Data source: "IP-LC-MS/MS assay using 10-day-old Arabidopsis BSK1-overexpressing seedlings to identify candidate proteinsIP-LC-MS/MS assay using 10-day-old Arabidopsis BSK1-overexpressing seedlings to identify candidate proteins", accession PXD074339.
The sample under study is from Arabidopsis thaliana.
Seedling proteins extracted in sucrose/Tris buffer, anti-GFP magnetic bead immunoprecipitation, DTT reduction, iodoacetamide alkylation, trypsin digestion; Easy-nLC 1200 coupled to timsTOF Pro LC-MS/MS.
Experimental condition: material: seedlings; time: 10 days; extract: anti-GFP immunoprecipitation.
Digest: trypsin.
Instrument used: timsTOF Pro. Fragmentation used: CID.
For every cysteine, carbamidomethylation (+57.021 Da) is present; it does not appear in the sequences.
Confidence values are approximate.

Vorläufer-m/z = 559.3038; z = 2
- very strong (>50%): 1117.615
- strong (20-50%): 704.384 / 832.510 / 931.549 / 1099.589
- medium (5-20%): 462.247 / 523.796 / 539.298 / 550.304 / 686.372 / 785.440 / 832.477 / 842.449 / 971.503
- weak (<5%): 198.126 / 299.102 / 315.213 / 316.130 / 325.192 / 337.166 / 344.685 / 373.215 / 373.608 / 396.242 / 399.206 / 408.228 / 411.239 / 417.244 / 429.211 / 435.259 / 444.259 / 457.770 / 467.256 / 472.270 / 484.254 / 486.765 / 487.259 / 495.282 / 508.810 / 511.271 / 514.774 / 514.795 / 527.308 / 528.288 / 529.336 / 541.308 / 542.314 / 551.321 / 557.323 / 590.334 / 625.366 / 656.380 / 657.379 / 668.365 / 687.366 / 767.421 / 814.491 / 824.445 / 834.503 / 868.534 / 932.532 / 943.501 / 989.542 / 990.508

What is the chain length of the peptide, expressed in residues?
A total of 9 residues.

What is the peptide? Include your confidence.
ADVKNKWEK - almost certain

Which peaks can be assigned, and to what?
y6-NH3^2 (408.23) | y7-NH3^2 (457.77) | y3 (462.25) | y8-H2O^2 (514.77) | y8^2 (523.80) | b5 (528.29) | prec-H2O^2 (550.30) | internal KNKW (557.32) | y4 (590.33) | b6 (656.38) | y5-H2O (686.37) | y5-NH3 (687.37) | y5 (704.38) | b7-H2O (824.45) | y6 (832.48) | b7 (842.45) | y7 (931.55) | b8 (971.50) | prec (1117.62)

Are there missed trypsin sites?
The count is 2, after K4 and K6.

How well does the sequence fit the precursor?
Theory gives m/z 559.3037; the error is then +0.3 ppm.